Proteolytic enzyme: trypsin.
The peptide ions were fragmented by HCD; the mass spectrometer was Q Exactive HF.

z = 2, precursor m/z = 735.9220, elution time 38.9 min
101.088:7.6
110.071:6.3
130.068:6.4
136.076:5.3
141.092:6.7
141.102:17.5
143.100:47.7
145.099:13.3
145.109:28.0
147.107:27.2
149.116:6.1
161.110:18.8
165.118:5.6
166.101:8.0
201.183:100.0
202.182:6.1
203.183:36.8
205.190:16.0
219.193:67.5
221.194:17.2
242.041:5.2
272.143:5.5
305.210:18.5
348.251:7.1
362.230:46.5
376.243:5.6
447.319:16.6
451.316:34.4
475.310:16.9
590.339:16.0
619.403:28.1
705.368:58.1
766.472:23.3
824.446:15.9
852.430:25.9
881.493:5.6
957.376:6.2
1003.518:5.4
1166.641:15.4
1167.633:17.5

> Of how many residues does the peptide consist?
The peptide is 8 residues long.

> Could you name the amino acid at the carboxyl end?
It is lysine (K).

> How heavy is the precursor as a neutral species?
Applying (m/z − 1.00728) × 2 yields 1469.829 Da.

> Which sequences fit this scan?
[iTRAQ8plex]-GLDDFPAK[iTRAQ8plex]
Match confidence: near certain
Alternative assignments: none

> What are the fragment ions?
305.210 [whole tag], 362.230 [b1], 447.319 [a2], 451.316 [y1], 475.310 [b2], 590.339 [b3], 619.403 [y3], 705.368 [b4], 766.472 [y4], 852.430 [b5], 881.493 [y5]

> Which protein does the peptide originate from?
Accessory gland-specific peptide 26Aa (Acp26Aa, P10333), residues 108 to 115.

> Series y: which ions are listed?
y1, y3, y4 and y5.

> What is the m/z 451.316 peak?
m/z 451.316 = y1; the last residue (K), charge 1+.

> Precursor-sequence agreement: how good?
Compared with the calculated m/z (735.9243), the error amounts to -3.1 ppm.